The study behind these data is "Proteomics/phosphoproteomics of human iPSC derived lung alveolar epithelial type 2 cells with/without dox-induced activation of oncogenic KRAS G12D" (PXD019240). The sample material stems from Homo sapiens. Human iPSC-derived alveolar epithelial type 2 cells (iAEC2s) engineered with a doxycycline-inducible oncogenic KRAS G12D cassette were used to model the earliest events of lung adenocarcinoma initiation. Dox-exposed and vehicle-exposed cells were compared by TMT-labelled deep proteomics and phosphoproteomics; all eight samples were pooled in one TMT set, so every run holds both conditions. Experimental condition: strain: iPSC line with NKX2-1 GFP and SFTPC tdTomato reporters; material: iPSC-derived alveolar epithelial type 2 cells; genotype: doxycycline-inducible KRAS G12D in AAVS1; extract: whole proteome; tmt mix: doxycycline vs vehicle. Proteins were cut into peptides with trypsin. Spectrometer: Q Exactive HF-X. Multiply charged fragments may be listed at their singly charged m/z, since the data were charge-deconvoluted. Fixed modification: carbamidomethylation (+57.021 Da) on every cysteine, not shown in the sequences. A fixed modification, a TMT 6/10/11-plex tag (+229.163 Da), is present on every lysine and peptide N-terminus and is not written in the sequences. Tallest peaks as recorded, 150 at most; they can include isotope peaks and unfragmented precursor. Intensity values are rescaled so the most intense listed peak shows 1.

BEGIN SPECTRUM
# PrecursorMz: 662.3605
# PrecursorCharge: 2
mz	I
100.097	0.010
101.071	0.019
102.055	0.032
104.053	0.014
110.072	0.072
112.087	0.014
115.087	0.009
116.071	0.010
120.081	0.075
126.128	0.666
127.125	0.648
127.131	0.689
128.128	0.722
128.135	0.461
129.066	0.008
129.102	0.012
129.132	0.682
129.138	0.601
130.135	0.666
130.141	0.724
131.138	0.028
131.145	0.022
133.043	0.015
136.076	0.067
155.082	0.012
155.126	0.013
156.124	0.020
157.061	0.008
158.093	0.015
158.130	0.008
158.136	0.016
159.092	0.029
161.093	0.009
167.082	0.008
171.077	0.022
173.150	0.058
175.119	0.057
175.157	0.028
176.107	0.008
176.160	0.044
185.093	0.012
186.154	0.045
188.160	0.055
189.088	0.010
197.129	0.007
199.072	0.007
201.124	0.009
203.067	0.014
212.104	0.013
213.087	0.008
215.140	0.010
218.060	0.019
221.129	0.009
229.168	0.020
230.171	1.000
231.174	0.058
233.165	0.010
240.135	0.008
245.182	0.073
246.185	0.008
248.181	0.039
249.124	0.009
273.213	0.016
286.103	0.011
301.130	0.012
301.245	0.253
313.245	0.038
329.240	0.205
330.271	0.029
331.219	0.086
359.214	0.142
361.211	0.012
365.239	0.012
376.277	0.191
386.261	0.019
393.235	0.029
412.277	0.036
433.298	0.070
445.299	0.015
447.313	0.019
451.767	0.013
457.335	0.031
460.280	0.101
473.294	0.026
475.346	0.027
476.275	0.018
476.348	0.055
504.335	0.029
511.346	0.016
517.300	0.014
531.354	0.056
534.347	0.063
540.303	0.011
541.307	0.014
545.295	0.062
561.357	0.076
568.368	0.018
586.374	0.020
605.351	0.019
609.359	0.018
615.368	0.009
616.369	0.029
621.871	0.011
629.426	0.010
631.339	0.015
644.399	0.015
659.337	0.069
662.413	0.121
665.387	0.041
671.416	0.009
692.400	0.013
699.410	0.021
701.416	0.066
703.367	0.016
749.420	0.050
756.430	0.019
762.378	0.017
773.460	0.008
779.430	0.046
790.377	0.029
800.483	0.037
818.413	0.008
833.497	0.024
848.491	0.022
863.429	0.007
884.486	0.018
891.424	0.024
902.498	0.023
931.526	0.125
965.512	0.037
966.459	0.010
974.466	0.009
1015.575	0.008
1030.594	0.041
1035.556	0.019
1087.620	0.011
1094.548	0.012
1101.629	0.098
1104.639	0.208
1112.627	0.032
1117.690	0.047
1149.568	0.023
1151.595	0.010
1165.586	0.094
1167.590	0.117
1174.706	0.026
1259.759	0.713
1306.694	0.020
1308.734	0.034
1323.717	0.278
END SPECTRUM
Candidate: EWNMTGK
Confidence: very likely, 90%
Alternative assignments: nothing close
Calculated mass: 1322.7059 Da | Precursor mass error: +0.4 ppm | Intensity explained: 65% | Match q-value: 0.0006 | Protein: SPATS2-like protein (SPATS2L, Q9NUQ6) | Position in protein: 58-64 | Organism: Homo sapiens | Precursor neutral mass: 1322.706 Da
Peaks accounted for: whole tag = 230.171, reporter ion = 130.141, reporter ion = 128.128, reporter ion = 127.131, reporter ion = 129.132, reporter ion = 126.128, reporter ion = 130.135, reporter ion = 127.125, reporter ion = 129.138, reporter ion = 128.135, p = 1323.717, y1 = 376.277, b1 = 359.214, a1 = 331.219, y2 = 433.298, b3 = 659.337, y3 = 534.347, b2 = 545.295, whole tag M+1 = 231.174, y5 = 779.430, y4 = 665.387, y6 = 965.512, imm. E = 102.055, b4 = 790.377, imm. W = 159.092, reporter ion = 131.138, b5 = 891.424, reporter ion = 131.145, a4 = 762.378, a3 = 631.339, a2 = 517.300, imm. M = 104.053, a5 = 863.429